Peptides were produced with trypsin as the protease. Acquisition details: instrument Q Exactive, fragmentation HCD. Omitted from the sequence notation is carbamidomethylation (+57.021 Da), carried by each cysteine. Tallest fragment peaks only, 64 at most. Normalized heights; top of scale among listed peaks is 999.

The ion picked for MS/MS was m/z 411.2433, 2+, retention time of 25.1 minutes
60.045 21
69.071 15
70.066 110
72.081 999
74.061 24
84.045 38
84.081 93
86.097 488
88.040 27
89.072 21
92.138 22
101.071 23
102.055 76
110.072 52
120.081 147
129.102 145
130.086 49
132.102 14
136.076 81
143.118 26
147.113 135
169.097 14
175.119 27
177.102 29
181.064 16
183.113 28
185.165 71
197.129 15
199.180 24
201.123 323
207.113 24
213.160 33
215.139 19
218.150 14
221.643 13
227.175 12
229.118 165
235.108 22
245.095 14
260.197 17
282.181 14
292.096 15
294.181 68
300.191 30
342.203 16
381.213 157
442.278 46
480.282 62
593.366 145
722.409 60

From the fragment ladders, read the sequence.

The uncharged mass of the precursor at m/z 411.2433 (2+) is 820.472 Da.

From the C-terminus, the y series, with water plus one proton (19.018) as its origin:
y1 147.113: +128.095 = K
y2 294.181: +147.068 = F
y3 381.213: +87.032 = S
y4 480.282: +99.069 = V
y5 593.366: +113.084 = L/I
y6 722.409: +129.043 = E
Beyond the last y ion, up to the whole peptide (MH+): 99.07 = V

Starting from a proton (1.007), the b series reads from the N-terminus:
b2 229.118: +228.111 = perhaps D + L/I, or E + V, or M + P (order unknown)
b3 342.203: +113.085 = L/I

Record: peptide VELVSFK, matched; mass 820.469 Da, calculated. Caveat: nothing in these steps tells L from I.

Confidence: 0.99
Peak labels: 147.113 [y1], 294.181 [y2], 381.213 [y3], 480.282 [y4], 593.366 [y5], 722.409 [y6], 229.118 [b2], 342.203 [b3], 129.102 [y1-H2O], 130.086 [y1-NH3], 201.123 [a2], 185.165 [int. LV-CO], 207.113 [int. SF-CO], 213.160 [int. LV], 235.108 [int. SF], 282.181 [int. LVS-H2O], 300.191 [int. LVS], 60.045 [immonium S], 72.081 [immonium V], 84.045 [immonium E-H2O], 84.081 [immonium K-NH3], 86.097 [immonium L/I], 102.055 [immonium E], 120.081 [immonium F]